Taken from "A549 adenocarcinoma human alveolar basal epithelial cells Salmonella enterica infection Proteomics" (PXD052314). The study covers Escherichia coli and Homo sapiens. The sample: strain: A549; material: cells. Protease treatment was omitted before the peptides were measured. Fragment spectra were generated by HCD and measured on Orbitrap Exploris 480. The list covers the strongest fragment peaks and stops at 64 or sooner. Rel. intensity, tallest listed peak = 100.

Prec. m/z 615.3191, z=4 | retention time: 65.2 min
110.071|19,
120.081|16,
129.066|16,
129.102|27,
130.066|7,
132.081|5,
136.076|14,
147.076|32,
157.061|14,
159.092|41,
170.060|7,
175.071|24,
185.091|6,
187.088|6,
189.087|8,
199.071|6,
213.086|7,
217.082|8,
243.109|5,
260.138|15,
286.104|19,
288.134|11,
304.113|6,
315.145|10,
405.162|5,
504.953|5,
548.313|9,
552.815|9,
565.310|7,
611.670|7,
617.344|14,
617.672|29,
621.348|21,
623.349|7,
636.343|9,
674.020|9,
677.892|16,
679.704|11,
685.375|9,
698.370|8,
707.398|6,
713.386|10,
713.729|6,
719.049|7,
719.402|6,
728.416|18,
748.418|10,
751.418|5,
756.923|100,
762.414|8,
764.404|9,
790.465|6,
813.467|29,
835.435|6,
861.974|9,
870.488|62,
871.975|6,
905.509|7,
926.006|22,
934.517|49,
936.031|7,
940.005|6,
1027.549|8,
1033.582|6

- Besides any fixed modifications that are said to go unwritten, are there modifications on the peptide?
  None.

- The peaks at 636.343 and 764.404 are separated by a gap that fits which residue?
  The residue matching the gap of 128.061 is glutamine (Q), residue mass 128.059.

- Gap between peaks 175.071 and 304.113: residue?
  It works out to 129.042, which fits glutamate (E) (residue mass 129.043).

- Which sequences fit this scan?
  SSETWQNLGTLHRLAQAGYRAV (prob. 99%)

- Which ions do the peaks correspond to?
  110.071 is immonium H, 129.066 is int. AG, 136.076 is immonium Y, 147.076 is a2, 157.061 is b2-H2O, 159.092 is immonium W, 175.071 is b2, 189.087 is int. SE-CO, 199.071 is int. SE-H2O, 217.082 is int. SE, 243.109 is int. QN, 260.138 is int. TW-CO, 286.104 is b3-H2O, 288.134 is int. TW, 304.113 is b3, 315.145 is int. WQ, 405.162 is b4, 504.953 is y14³⁺, 552.815 is y10²⁺, 565.310 is y5, 621.348 is y11²⁺, 623.349 is y17³⁺, 636.343 is y6, 677.892 is y12²⁺, 685.375 is y18³⁺, 719.049 is y19³⁺, 719.402 is y13-H2O²⁺, 728.416 is y13²⁺, 748.418 is y14-NH3²⁺, 756.923 is y14²⁺, 764.404 is y7, 813.467 is y15²⁺, 835.435 is y8, 861.974 is y16-NH3²⁺, 870.488 is y16²⁺, 926.006 is y17-NH3²⁺, 934.517 is y17²⁺, 1027.549 is y18²⁺

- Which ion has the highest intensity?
  That's y14²⁺ at m/z 756.923, in other words the last 14 residues (GTLHRLAQAGYRAV), charge 2+.

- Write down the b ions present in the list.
  b2, b3 and b4.

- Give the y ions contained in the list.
  y5, y6, y7, y8, y10, y11, y12, y13, y14, y15, y16, y17, y18 and y19.

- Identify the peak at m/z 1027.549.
  m/z 1027.549 corresponds to y18²⁺, i.e. the last 18 residues (WQNLGTLHRLAQAGYRAV), charge 2+.